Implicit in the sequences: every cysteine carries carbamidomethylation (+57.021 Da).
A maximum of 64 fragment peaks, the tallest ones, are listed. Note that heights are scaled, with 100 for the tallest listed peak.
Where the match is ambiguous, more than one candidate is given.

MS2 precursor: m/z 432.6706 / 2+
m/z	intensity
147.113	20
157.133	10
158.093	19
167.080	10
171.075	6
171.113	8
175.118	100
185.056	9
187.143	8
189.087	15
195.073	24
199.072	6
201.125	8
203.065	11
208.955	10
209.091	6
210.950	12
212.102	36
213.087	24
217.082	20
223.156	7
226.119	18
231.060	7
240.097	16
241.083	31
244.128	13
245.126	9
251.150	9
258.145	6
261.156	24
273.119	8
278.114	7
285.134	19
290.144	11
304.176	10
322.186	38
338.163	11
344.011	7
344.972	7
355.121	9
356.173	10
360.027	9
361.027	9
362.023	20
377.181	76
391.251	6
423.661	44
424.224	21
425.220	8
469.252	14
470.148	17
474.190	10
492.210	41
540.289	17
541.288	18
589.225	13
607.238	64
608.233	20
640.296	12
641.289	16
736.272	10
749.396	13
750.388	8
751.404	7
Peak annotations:
mz,ion
175.118,y1 +R
290.144,y2 +D
377.181,y3 +S
492.210,y4 +D
607.238,y5 +D
736.272,y6 +E
158.093,y1-NH3
273.119,y2-NH3
474.190,y4-H2O
589.225,y5-H2O
240.097,b2-H2O
241.083,b2-NH3
355.121,b3-H2O
470.148,b4-H2O
423.661,precursor-H2O++
185.056,int(DS-H2O)
203.065,int(DS)
231.060,int(DD)
Ranked matches:
* QEDDSDR | 99%
Modified residues: none
Elemental formula: C31H49N11O18
Monoisotopic mass: 863.3257 Da
Error: +1.1 ppm
Share of listed intensity explained: 44%
Cleavages seen: 6 of 6
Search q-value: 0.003
Protein match: Semenogelin-1 (SEMG1, P04279)
Organism: Homo sapiens
Observed mass: 863.327 Da
Termini: one end was not made by the enzyme
Order taken from the database: none

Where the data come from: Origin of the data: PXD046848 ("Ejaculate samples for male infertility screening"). Organism(s): Homo sapiens. The sample: material: seminal plasma; clinical group: healthy normozoospermic fertile. Enzyme used for proteolysis: trypsin. These spectra were measured on Q Exactive HF.